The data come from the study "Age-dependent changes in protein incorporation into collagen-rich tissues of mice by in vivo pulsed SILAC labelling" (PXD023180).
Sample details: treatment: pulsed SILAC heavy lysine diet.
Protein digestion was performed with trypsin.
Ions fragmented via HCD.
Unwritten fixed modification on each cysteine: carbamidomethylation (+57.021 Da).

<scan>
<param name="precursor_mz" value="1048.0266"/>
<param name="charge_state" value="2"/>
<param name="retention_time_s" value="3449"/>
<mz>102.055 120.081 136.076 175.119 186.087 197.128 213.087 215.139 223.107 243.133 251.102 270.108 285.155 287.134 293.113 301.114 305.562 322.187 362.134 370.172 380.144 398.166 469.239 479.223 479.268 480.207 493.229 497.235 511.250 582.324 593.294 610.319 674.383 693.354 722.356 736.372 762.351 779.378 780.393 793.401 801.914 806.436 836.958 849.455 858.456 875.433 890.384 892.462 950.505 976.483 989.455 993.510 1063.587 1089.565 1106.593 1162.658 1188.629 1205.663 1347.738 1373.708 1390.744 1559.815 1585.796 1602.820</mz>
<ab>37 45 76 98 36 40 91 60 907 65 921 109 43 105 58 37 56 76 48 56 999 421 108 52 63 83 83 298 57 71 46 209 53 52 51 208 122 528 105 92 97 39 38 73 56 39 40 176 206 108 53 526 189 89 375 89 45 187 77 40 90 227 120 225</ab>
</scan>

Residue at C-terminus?
Arginine, written R.

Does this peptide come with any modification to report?
Yes, list citrullination on R16.

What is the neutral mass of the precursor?
Take the m/z, subtract 1.00728, multiply what remains by 2, and you get 2094.039 Da.

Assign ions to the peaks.
y1 +R (175.119); y2 +F (322.187); y3 +R(+0.98) (479.268); y5 +NE (722.356); y6 +G (779.378); y7 +I (892.462); y8 +T (993.510); y9 +I (1106.593); y10 +V (1205.663); y12 +GQ (1390.744); y14 +PD (1602.820); y14++ (801.914); y15++ +L (858.456); b2 +SY (251.102); b3 +E (380.144); b4 +L (493.229); b8 (890.384); b9 +V (989.455); y6-NH3 (762.351); y7-NH3 (875.433); y8-NH3 (976.483); y9-NH3 (1089.565); y10-NH3 (1188.629); y14-NH3 (1585.796); y14-NH3++ (793.401); y15-H2O++ (849.455); b3-H2O (362.134); a2 (223.107); internal GQ (186.087); internal IT-H2O (197.128); internal PD (213.087); internal IT (215.139); internal EL (243.133); internal PDG (270.108); internal GQV (285.155); internal ER(+0.98) (287.134); internal YE (293.113); internal DGQ (301.114); internal PDGQ (398.166); internal PDGQV (497.235); internal PDGQVI (610.319); imm(E) (102.055); imm(F) (120.081); imm(Y) (136.076)

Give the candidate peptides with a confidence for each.
1. SYELPDGQVITIGNER(+0.98)FR: 90%